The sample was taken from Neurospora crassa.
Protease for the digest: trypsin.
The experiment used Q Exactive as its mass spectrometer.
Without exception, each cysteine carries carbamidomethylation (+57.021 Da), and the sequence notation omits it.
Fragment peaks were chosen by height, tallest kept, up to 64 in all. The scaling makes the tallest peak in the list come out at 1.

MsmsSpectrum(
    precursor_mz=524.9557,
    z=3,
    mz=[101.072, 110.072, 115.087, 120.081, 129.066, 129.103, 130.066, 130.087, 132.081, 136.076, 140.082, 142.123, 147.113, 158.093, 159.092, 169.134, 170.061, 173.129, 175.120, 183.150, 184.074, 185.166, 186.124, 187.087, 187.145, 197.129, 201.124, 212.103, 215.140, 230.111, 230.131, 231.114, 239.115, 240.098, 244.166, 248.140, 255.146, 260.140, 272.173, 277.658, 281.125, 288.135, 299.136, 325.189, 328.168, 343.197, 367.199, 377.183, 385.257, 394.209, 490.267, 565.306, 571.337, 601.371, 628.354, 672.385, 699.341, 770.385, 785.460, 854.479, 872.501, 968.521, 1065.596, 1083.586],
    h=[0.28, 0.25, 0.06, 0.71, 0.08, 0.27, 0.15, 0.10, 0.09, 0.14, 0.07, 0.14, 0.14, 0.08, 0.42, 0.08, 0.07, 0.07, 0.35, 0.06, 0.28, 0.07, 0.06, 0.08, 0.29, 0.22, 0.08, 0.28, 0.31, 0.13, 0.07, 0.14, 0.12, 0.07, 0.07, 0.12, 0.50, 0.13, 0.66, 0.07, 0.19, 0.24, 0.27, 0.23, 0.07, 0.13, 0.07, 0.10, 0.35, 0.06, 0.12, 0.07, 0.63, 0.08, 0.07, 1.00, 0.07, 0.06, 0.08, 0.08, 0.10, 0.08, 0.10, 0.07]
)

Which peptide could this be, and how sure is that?
LTQFPNSLTWIPR (0.99)

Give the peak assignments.
175.120 [y(1)]; 272.173 [y(2)]; 385.257 [y(3)]; 571.337 [y(4)]; 672.385 [y(5)]; 872.501 [y(7)]; 215.140 [b(2)]; 343.197 [b(3)]; 490.267 [b(4)]; 158.093 [y(1)-NH3]; 255.146 [y(2)-NH3]; 277.658 [y(4)-NH3^2+]; 1065.596 [y(9)-H2O]; 197.129 [b(2)-H2O]; 325.189 [b(3)-H2O]; 770.385 [b(7)-H2O]; 187.145 [a(2)]; 173.129 [internal SL-CO]; 201.124 [internal SL]; 212.103 [internal PN]; 260.140 [internal TW-CO]; 281.125 [internal PNS-H2O]; 288.135 [internal TW]; 299.136 [internal PNS]; 377.183 [internal TQF]; 101.072 [Imm-Q]; 120.081 [Imm-F]; 159.092 [Imm-W]

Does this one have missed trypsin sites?
None.

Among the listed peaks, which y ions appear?
y1, y2, y3, y4, y5 and y7.

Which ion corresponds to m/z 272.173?
The peak at m/z 272.173 is the ion y(2), which here means the last 2 residues (PR), charge 1+.